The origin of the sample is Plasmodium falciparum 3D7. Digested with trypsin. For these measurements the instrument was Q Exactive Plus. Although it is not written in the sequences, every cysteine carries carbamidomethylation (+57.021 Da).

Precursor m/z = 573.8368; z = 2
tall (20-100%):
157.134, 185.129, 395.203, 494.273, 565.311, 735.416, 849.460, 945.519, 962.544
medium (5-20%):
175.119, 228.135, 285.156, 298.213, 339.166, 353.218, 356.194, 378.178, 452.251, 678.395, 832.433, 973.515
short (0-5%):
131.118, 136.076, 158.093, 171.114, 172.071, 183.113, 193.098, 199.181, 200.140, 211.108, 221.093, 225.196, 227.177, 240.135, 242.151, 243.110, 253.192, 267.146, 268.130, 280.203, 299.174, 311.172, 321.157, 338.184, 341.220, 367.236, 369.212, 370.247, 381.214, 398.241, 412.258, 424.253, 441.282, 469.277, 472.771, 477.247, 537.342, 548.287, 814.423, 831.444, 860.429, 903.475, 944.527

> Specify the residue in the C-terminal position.
Arginine (R).

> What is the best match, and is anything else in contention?
1. AILNGLAVGYR: firm, 99%

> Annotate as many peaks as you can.
  136.076 Imm-Y
  157.134 a(2)
  158.093 y(1)-NH3
  171.114 GL internal
  172.071 NG internal
  175.119 y(1)
  185.129 b(2)
  193.098 GY-CO internal
  199.181 IL-CO internal
  200.140 LN-CO internal
  221.093 GY internal
  227.177 IL internal
  228.135 LN internal
  242.151 GLA internal
  280.203 b(3)-H2O
  285.156 LNG internal
  298.213 b(3)
  321.157 y(2)-NH3
  338.184 y(2)
  341.220 ILN internal
  356.194 NGLA internal
  378.178 y(3)-NH3
  395.203 y(3)
  398.241 ILNG internal
  412.258 b(4)
  441.282 a(5)
  452.251 b(5)-NH3
  469.277 b(5)
  477.247 y(4)-NH3
  494.273 y(4)
  548.287 y(5)-NH3
  565.311 y(5)
  678.395 y(6)
  735.416 y(7)
  832.433 y(8)-NH3
  849.460 y(8)
  945.519 y(9)-NH3
  962.544 y(9)

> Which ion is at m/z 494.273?
The ion observed at m/z 494.273 is y(4). It represents the last 4 residues (VGYR), charge 1+.